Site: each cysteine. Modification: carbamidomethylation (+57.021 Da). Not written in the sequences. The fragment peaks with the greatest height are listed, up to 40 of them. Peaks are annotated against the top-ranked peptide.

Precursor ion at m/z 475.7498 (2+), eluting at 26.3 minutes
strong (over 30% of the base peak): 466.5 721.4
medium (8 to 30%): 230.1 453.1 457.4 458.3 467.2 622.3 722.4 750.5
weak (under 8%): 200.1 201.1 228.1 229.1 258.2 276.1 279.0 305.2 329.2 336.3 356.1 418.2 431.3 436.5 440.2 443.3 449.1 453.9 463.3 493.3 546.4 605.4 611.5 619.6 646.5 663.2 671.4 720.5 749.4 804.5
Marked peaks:
- 466.5: p-H2O 2+
- 721.4: y6
- 230.1: b2
- 458.3: b4
- 622.3: y5
- 722.4: y6 M+1
- 493.3: y4
- 258.2: y2-NH3
- 440.2: b4-H2O
- 804.5: b7
Proposed peptide: TQVEFAQK
ID confidence: confident, 99%
Modified residues: none; Molecular formula: C42H67N11O14; Theoretical neutral mass: 949.4869 Da; Precursor error: -1.9 ppm; Intensity explained: 59%; Bond coverage: 4 of 7; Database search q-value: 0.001; Order taken from the database: T1-Q2, F5-Q7

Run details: Source species: Bacillus subtilis subsp. subtilis str. 168. Sample details: strain: 168 trp+; material: cells; extract: trypsin digest; method: LTQ Orbitrap Elite, CID. For digestion, trypsin was used. Fragmentation type: CID. MS2 resolution: low (0.5 m/z tolerance).